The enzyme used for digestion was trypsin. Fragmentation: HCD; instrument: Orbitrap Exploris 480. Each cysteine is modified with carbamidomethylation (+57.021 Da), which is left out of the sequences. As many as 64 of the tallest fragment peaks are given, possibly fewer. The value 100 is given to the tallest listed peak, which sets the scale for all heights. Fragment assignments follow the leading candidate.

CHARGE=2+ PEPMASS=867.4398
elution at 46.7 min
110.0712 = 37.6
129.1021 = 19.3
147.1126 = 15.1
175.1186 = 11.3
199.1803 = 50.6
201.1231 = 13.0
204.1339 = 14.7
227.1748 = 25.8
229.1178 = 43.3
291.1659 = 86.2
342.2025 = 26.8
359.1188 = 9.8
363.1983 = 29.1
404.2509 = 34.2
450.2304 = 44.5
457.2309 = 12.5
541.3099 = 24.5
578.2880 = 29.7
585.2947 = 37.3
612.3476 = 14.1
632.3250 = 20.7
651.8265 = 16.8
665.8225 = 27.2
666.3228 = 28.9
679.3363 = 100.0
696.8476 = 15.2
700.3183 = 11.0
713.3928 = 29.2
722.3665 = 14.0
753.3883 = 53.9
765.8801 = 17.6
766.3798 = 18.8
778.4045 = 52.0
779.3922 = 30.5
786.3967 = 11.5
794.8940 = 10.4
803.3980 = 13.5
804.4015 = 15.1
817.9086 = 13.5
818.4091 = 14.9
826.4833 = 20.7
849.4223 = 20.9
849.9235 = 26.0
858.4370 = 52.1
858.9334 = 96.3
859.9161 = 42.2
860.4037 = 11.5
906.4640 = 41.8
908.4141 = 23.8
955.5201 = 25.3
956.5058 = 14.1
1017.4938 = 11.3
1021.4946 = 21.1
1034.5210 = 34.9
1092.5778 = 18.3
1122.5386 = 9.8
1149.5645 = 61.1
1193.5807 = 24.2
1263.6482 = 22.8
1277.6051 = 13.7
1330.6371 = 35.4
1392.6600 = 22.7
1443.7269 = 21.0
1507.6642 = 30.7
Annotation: 147.1126 [y1 +K], 204.1339 [y2 +G], 291.1659 [y3 +S], 404.2509 [y4 +I], 541.3099 [y5 +H], 612.3476 [y6 +A], 713.3928 [y7 +T], 826.4833 [y8 +I], 955.5201 [y9 +E], 1092.5778 [y10 +H], 1263.6482 [y12 +NG], 632.3250 [y12(2+)], 696.8476 [y13(2+) +E], 753.3883 [y14(2+) +L], 817.9086 [y15(2+) +E], 229.1178 [b2 +VE], 342.2025 [b3 +L], 908.4141 [b8], 1021.4946 [b9 +I], 1122.5386 [b10 +T], 1193.5807 [b11 +A], 1330.6371 [b12 +H], 665.8225 [b12(2+)], 1443.7269 [b13 +I], 722.3665 [b13(2+)], 765.8801 [b14(2+) +S], 129.1021 [y1-18], 201.1231 [a2], 858.4370 [precursor-18(2+)], 858.9334 [precursor-17(2+)], 110.0712 [immonium H], 666.3228 [b12(2+) M+1], 766.3798 [b14(2+) M+1], 818.4091 [y15(2+) M+1]
Peptide call: VELENGHEITAHISGK
Probability: 0.90
Alternative assignments: none close
Formula: C74H120N22O26
Calculated mass: 1732.8744 Da
Error: -5.4 ppm
Matched intensity: 53%
Bonds covered: 14 of 15
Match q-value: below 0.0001
Measured neutral mass: 1732.865 Da
Residues whose order the peaks leave open: N5-G6